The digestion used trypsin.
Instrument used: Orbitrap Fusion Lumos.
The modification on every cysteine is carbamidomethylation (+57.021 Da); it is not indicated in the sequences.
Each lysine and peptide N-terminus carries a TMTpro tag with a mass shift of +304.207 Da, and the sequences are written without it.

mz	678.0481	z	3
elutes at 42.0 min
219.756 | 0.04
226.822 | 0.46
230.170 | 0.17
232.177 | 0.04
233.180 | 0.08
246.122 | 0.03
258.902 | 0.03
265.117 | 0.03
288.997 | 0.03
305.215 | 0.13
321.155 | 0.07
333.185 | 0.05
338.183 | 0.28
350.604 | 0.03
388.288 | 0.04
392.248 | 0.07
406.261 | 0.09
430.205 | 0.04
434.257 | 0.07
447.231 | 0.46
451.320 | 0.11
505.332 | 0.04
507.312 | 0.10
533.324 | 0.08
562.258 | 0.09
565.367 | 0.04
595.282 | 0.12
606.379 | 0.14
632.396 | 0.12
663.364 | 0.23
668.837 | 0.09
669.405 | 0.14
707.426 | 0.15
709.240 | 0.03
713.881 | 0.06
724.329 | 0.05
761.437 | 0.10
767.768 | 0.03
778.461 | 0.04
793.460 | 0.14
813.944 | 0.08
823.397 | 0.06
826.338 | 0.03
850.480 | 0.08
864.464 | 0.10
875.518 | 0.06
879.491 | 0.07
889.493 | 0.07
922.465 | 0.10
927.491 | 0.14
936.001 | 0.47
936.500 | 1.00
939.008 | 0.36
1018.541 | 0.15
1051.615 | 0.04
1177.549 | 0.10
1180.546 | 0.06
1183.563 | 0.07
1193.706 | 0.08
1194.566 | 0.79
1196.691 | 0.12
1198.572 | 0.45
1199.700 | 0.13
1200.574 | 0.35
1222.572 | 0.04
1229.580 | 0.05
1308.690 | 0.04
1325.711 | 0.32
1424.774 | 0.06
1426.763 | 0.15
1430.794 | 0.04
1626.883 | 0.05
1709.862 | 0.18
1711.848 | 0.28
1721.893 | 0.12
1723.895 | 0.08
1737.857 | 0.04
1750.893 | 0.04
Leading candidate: TTVTPAYKDNGTR (confident)
PTMs: only the fixed ones | Calculated monoisotopic mass: 2031.1246 Da | Precursor error: -1.0 ppm | Share of listed intensity explained: 24% | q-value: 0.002 | Order taken from the database: P5-A6, Y7-K8, G11-R13
Ions assigned:
ion	m/z
cleaved tag	305.215
y3	333.185
b1	406.261
y4-NH3	430.205
y4	447.231
b2	507.312
y5	562.258
b3	606.379
y9^2	663.364
b4	707.426
y10^2	713.881
b9^2	793.460
y12^2	813.944
b10^2	850.480
b6	875.518
int PAYKD	879.491
y9-NH3	1308.690
y9	1325.711
y10	1426.763
y12	1626.883